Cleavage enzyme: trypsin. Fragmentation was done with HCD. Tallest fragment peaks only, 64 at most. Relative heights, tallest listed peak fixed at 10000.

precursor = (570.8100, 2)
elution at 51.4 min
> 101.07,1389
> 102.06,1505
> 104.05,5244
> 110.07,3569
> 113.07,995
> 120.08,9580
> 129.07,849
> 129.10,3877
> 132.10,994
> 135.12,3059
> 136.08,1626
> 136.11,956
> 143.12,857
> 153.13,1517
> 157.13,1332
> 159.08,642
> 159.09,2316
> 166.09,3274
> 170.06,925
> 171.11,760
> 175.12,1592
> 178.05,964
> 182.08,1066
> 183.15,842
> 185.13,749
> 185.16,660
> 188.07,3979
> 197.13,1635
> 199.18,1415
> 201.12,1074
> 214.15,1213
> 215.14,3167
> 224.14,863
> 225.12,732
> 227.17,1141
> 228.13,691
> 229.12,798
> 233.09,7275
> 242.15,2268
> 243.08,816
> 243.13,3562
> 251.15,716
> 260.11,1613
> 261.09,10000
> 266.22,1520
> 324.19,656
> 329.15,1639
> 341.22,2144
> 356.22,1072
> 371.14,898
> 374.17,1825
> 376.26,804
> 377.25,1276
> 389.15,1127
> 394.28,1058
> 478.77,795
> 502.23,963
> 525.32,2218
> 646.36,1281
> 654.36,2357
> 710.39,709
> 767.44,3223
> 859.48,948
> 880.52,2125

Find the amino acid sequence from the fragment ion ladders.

The precursor appears at m/z 570.8100 with charge 2+; its neutral mass is 1139.605 Da.

For the y series, read from the C-terminus and start from water plus a proton (19.018):
y1 153.13: +134.11 = K(+6.02)
y2 266.22: +113.09 = L/I
y3 394.28: +128.06 = Q
y4 525.32: +131.04 = M
y5 654.36: +129.04 = E
y6 767.44: +113.08 = L/I
y7 880.52: +113.08 = L/I
Gap between the last y ion and the whole peptide (MH+): 260.09 = a gap consistent with E + M

b ladder (N-terminus first), start = proton (1.007):
b2 261.09: +260.08 = a gap consistent with E + M
b3 374.17: +113.08 = L/I

Reading, N- to C-terminus: <260.08>LLEMQLK[+6.0201] (unresolved stretches are given as masses). Any L could be I.

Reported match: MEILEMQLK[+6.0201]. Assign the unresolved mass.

ME accounts for the 260.08 gap (calc. 260.083).
Its calculated mass is 1139.603 Da, and the precursor gives 1139.605.

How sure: very high
Annotated peaks: imm Q at 101.07, imm E at 102.06, imm M at 104.05, y1-18 at 135.12, y1-17 at 136.11, y1 at 153.13, a2 at 233.09, b2-18 at 243.08, b2 at 261.09, y2 at 266.22, int(EIL) at 356.22, int(EMQ-18) at 371.14, b3 at 374.17, y3-18 at 376.26, y3-17 at 377.25, int(EMQ) at 389.15, y3 at 394.28, int(LEMQ) at 502.23, y4 at 525.32, y5 at 654.36, y6 at 767.44, y7 at 880.52